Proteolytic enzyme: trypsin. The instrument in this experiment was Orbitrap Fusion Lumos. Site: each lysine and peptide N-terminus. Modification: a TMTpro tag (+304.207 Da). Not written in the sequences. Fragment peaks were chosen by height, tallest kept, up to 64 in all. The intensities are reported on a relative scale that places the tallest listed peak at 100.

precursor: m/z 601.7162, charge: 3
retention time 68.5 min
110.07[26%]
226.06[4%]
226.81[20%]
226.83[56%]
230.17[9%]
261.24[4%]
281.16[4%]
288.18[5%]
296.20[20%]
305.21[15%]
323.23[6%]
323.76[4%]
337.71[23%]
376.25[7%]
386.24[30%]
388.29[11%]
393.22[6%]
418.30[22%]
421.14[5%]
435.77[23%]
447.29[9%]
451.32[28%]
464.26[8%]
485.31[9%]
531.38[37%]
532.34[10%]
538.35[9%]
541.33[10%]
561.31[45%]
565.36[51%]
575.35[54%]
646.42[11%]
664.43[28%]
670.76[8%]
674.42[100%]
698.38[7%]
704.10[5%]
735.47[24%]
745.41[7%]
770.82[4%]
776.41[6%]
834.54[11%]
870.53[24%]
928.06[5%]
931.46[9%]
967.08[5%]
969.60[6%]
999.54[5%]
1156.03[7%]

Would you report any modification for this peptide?
Negative.

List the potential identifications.
AAQVPVVVAVNK (firm)

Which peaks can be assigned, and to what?
674.42 is b4, 575.35 is b3, 565.36 is y2, 664.43 is y3, 451.32 is y1, 735.47 is y4, 870.53 is b6, 296.20 is int VPV, 305.21 is tag ion, 834.54 is y5, 646.42 is y3-18, 447.29 is b2, 376.25 is b1, 969.60 is b7

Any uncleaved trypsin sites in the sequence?
Zero missed sites.

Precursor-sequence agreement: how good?
The error is -0.4 ppm, given a calculated m/z of 601.7164.

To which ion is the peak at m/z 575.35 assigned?
That peak, m/z 575.35, is b3: the first 3 residues (AAQ), charge 1+.

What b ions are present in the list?
b1, b2, b3, b4, b6 and b7.